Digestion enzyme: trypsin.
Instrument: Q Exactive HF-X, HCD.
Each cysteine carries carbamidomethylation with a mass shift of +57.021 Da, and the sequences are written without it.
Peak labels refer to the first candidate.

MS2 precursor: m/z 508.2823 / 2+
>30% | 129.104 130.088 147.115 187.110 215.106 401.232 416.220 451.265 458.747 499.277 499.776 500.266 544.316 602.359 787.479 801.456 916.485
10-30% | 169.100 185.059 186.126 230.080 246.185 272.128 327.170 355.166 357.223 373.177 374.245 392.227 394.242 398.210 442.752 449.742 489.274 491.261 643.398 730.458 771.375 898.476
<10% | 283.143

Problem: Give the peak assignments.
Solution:
147.12	y1
416.22	y4
544.32	y5
801.46	y8
401.23	y8 2+
916.49	y9
458.75	y9 2+
215.11	b2
272.13	b3
373.18	b4
129.10	y1-H2O
130.09	y1-NH3
398.21	y4-H2O
392.23	y8-H2O 2+
898.48	y9-H2O
449.74	y9-H2O 2+
355.17	b4-H2O
187.11	a2
499.28	precursor-H2O 2+
499.78	precursor-H2O 2+ M+1

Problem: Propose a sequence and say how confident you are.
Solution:
1. VDGTVKPGDK, 99%

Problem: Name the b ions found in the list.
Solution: b2, b3 and b4.

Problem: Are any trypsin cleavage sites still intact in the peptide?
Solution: None were missed.